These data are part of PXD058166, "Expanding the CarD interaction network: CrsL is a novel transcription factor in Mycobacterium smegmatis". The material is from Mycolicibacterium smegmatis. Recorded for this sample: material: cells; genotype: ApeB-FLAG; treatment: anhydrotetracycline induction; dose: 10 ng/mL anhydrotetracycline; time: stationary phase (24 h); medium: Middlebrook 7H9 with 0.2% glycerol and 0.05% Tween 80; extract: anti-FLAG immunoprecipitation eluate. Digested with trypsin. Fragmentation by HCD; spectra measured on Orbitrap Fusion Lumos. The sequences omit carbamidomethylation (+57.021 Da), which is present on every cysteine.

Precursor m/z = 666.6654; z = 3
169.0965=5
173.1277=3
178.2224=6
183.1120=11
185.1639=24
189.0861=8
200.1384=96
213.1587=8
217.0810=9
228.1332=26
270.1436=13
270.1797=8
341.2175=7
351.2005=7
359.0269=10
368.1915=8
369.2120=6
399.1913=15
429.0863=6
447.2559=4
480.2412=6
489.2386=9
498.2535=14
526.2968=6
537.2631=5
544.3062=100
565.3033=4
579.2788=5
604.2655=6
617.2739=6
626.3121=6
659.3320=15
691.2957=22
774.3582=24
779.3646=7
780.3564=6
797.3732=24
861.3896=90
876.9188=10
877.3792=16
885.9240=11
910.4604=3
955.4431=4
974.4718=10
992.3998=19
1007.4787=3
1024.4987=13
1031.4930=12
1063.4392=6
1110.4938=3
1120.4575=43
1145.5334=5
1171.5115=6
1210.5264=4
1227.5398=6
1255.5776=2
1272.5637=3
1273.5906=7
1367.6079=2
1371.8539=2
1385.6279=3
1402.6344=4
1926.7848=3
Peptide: NLPATVEGANGLSDDPGTAAK
Confidence: 0.99
Theoretical neutral mass: 1996.9702 Da
Precursor error: +2.1 ppm
Matched intensity: 58%
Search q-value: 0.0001
Residues the ladder does not order: N1-L2, P3-V6, G8-A9, G17-K21
What each peak is:
169.0965=5 "int. PA"
173.1277=3 "none"
178.2224=6 "none"
183.1120=11 "none"
185.1639=24 "none"
189.0861=8 "none"
200.1384=96 "a2"
213.1587=8 "none"
217.0810=9 "none"
228.1332=26 "b2"
270.1436=13 "int. PAT"
270.1797=8 "none"
341.2175=7 "none"
351.2005=7 "none"
359.0269=10 "none"
368.1915=8 "none"
369.2120=6 "int. PATV"
399.1913=15 "none"
429.0863=6 "none"
447.2559=4 "y5"
480.2412=6 "b5-NH3"
489.2386=9 "none"
498.2535=14 "int. PATVE"
526.2968=6 "y6-H2O"
537.2631=5 "none"
544.3062=100 "y6"
565.3033=4 "none"
579.2788=5 "none"
604.2655=6 "none"
617.2739=6 "none"
626.3121=6 "none"
659.3320=15 "y7"
691.2957=22 "none"
774.3582=24 "y8"
779.3646=7 "none"
780.3564=6 "none"
797.3732=24 "none"
861.3896=90 "y9"
876.9188=10 "y19-H2O++"
877.3792=16 "none"
885.9240=11 "y19++"
910.4604=3 "none"
955.4431=4 "none"
974.4718=10 "y10"
992.3998=19 "none"
1007.4787=3 "b11-NH3"
1024.4987=13 "b11"
1031.4930=12 "y11"
1063.4392=6 "none"
1110.4938=3 "none"
1120.4575=43 "none"
1145.5334=5 "y12"
1171.5115=6 "none"
1210.5264=4 "none"
1227.5398=6 "none"
1255.5776=2 "y14-H2O"
1272.5637=3 "none"
1273.5906=7 "y14"
1367.6079=2 "none"
1371.8539=2 "none"
1385.6279=3 "none"
1402.6344=4 "y15"
1926.7848=3 "none"
Another precursor seems to contribute: VLGADWSDAENR (2+), giving 213.1587 is b2; 270.1797 is b3; 341.2175 is b4; 489.2386 is y4; 604.2655 is y5; 691.2957 is y6; 877.3792 is y7; 992.3998 is y8; 1063.4392 is y9; 1120.4575 is y10